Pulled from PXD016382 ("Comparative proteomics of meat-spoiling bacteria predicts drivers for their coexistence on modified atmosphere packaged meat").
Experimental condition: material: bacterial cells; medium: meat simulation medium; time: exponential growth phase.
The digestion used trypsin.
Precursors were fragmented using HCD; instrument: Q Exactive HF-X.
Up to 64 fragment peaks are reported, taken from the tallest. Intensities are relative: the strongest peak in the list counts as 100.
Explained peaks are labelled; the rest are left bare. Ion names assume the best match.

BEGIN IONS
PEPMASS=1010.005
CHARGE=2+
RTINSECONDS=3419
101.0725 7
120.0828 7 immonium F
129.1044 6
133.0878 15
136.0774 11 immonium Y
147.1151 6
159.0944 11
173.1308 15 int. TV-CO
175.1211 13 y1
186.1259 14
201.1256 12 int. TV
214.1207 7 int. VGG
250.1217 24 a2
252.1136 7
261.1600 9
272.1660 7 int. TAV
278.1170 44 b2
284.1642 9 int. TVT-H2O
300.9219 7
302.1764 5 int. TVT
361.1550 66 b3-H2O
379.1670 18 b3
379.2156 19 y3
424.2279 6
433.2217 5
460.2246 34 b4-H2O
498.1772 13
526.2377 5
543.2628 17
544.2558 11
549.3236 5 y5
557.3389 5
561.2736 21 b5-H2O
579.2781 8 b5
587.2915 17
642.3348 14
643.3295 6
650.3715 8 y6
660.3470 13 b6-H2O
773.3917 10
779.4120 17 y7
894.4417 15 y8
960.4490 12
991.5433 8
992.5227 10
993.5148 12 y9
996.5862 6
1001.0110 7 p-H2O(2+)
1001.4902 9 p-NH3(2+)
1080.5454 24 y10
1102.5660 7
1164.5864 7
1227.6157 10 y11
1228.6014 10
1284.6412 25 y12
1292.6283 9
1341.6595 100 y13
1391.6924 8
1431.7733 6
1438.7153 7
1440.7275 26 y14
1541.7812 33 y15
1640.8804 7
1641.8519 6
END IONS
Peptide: NYTVTVGGFSVDETAVGFR (confidence 99%)
Modifications: none
Chemical formula: C90H135N23O30
Intensity explained: 68%
Bonds covered: 15 of 18
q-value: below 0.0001